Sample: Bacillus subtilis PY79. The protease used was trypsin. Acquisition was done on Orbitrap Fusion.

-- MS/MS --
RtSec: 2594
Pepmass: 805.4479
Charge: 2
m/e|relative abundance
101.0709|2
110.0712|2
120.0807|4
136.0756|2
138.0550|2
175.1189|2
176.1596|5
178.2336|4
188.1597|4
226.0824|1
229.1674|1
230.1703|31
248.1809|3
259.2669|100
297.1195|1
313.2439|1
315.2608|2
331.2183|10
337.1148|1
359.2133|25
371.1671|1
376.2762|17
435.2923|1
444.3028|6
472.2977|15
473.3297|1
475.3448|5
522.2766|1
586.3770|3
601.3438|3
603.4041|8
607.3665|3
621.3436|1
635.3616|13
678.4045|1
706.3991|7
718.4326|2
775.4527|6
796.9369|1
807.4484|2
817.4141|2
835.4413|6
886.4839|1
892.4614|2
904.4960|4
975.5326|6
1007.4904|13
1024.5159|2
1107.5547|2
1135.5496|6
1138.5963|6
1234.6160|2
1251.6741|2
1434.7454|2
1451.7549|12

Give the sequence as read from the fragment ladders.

Precursor: m/z 805.4479; charge: 2+; neutral mass: 1608.881 Da.

Beginning at water plus a proton (19.018), read the y ions from the C-terminus:
y1 376.2762: +357.2584 = K(+229.16)
y2 475.3448: +99.0686 = V
y3 603.4041: +128.0593 = Q
y4 718.4326: +115.0285 = D
y5 775.4527: +57.0201 = G
y6 904.4960: +129.0433 = E
y7 975.5326: +71.0366 = A
y8 1138.5963: +163.0637 = Y
y9 1251.6741: +113.0778 = L/I
The gap from the last y ion to the whole peptide (MH+) is 358.21, which corresponds to E with the terminal +229.16

The b-ion series, read from the N-terminus, with a start of 1.007 (one proton):
b1 359.2133: +358.2060 = E with the terminal +229.16
b2 472.2977: +113.0844 = L/I
b3 635.3616: +163.0639 = Y
b4 706.3991: +71.0375 = A
b5 835.4413: +129.0422 = E
b6 892.4614: +57.0201 = G
b7 1007.4904: +115.0290 = D
b8 1135.5496: +128.0592 = Q
b9 1234.6160: +99.0664 = V
(MH+ - H2O) less the final b ion: 357.26 = K(+229.16)

The match is (tmt)-EIYAEGDQVK(tmt) (calculated mass 1608.876 Da). The mass differences alone cannot distinguish L from I.

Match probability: 0.99
Fragment assignments: imm(Q) 101.0709, imm(Y) 136.0756, cleaved tag 230.1703, a1 331.2183, b1 359.2133, y1 376.2762, a2 444.3028, b2 472.2977, y2 475.3448, y3-NH3 586.3770, y3 603.4041, a3 607.3665, b3 635.3616, a4 678.4045, b4 706.3991, y4 718.4326, y5 775.4527, precursor-NH3^2 796.9369, a5 807.4484, b5 835.4413, y6-H2O 886.4839, b6 892.4614, y6 904.4960, y7 975.5326, b7 1007.4904, a8 1107.5547, b8 1135.5496, y8 1138.5963, b9 1234.6160, y9 1251.6741